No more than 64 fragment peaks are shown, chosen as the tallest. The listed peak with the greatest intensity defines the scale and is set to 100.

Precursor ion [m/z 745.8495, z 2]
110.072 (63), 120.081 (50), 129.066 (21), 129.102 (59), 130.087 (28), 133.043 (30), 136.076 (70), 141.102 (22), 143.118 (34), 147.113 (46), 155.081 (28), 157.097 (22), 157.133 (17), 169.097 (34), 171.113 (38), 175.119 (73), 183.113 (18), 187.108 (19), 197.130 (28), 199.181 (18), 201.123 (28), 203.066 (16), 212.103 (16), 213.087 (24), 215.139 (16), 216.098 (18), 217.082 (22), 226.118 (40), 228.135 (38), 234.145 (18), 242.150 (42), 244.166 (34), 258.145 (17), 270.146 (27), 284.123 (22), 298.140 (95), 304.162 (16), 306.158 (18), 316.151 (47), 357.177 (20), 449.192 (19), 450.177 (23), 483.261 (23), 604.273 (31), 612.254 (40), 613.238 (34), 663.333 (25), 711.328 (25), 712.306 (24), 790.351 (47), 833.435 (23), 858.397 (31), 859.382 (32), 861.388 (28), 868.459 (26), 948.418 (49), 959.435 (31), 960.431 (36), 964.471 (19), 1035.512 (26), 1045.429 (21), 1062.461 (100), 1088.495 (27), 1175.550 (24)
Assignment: N[Deamidated]SLINSAWGNEER [0.98]
Modifications: deamidation on N1
Error: +3.2 ppm
Explained intensity: 27%
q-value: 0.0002
Ions assigned:
110.072 63 ?
120.081 50 ?
129.066 21 ?
129.102 59 ?
130.087 28 ?
133.043 30 ?
136.076 70 ?
141.102 22 ?
143.118 34 ?
147.113 46 ?
155.081 28 ?
157.097 22 ?
157.133 17 ?
169.097 34 ?
171.113 38 ?
175.119 73 y1
183.113 18 ?
187.108 19 ?
197.130 28 ?
199.181 18 ?
201.123 28 ?
203.066 16 b2
212.103 16 ?
213.087 24 ?
215.139 16 ?
216.098 18 ?
217.082 22 ?
226.118 40 ?
228.135 38 ?
234.145 18 ?
242.150 42 ?
244.166 34 ?
258.145 17 ?
270.146 27 ?
284.123 22 ?
298.140 95 b3-H2O
304.162 16 y2
306.158 18 ?
316.151 47 b3
357.177 20 ?
449.192 19 ?
450.177 23 ?
483.261 23 ?
604.273 31 y5
612.254 40 ?
613.238 34 ?
663.333 25 ?
711.328 25 ?
712.306 24 ?
790.351 47 y6
833.435 23 ?
858.397 31 ?
859.382 32 ?
861.388 28 y7
868.459 26 ?
948.418 49 y8
959.435 31 ?
960.431 36 ?
964.471 19 ?
1035.512 26 ?
1045.429 21 y9-NH3
1062.461 100 y9
1088.495 27 ?
1175.550 24 y10

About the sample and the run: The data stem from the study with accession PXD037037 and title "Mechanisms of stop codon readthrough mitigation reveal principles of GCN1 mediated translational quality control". Species listed for the study: Caenorhabditis elegans and Homo sapiens. Digested with trypsin. Acquisition: HCD on Q Exactive HF.